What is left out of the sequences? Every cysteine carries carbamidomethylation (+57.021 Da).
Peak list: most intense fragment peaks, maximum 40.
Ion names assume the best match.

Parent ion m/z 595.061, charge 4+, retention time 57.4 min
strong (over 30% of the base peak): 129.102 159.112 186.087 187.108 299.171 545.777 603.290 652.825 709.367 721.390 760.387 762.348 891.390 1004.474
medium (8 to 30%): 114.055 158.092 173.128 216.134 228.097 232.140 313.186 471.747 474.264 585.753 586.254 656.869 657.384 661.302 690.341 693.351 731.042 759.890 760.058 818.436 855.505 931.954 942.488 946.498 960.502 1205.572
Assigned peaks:
232.14: y2 +GR
474.26: y4 +IE
690.34: y6 +TD
818.44: y7 +K
946.50: y9 +GA
545.78: y11^2 +GS
1205.57: y12 +D
603.29: y12^2
652.83: y13^2 +V
709.37: y14^2 +I
759.89: y15^2 +T
931.95: y18^2 +ENT
693.35: y20^3 +SK
731.04: y21^3 +I
760.06: y22^3 +S
187.11: b2 +VS
960.50: b9
158.09: y1-NH3
942.49: b9-H2O
471.75: b9-H2O^2
159.11: a2
216.13: int. SK
Proposed peptide: VSISKENTTIVDGSGAKTDIEGR (prob. 99%)
Elemental formula: C98H169N29O39 | Matched intensity: 56% | Bond coverage: 14 of 22 | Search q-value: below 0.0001 | Measured neutral mass: 2376.215 Da

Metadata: Digest: trypsin. The spectra come from Orbitrap Exploris 480, and fragmentation was by HCD.